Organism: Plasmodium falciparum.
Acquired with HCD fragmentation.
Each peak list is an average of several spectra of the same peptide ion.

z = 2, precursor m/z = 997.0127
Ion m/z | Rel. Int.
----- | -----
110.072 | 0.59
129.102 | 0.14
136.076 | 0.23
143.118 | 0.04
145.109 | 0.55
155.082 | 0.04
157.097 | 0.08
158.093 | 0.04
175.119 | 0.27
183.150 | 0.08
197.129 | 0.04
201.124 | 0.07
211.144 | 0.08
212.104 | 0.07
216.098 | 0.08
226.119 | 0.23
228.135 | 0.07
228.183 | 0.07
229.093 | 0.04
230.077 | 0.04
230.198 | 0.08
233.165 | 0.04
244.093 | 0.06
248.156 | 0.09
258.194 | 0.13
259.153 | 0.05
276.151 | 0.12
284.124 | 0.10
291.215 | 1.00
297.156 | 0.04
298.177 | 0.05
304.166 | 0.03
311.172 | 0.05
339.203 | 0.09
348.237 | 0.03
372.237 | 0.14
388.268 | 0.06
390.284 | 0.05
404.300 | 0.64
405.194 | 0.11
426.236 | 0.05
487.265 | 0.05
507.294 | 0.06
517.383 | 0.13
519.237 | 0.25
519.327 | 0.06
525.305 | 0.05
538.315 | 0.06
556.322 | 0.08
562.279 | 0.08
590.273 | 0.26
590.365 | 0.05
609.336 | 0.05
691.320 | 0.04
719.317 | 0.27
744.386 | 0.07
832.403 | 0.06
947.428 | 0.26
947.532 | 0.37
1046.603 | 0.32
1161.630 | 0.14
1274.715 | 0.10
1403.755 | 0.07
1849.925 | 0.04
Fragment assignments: 175.12 y(1) +R; 609.34 y(5); 947.53 y(8) +PIQ; 1046.60 y(9) +V; 1161.63 y(10) +D; 1274.72 y(11) +L; 1403.76 y(12) +E; 276.15 b(1) +[iTRAQ4plex]-M; 405.19 b(2) +E; 519.24 b(3) +N; 590.27 b(4) +A; 719.32 b(5) +E; 832.40 b(6) +L; 947.43 b(7) +D; 158.09 y(1)-NH3; 248.16 a(1); 562.28 a(4); 691.32 a(5); 339.20 PIQ internal; 426.24 PIQS internal; 525.31 PIQSV internal; 145.11 cleaved tag
Candidates:
1) [iTRAQ4plex]-MENAELDVPIQSVFTR - very strong
Formula: C84[13C]3H141N22[15N]O28S | Calculated mass: 1992.0108 Da | Residues the ladder does not order: P9-Q11, S12-T15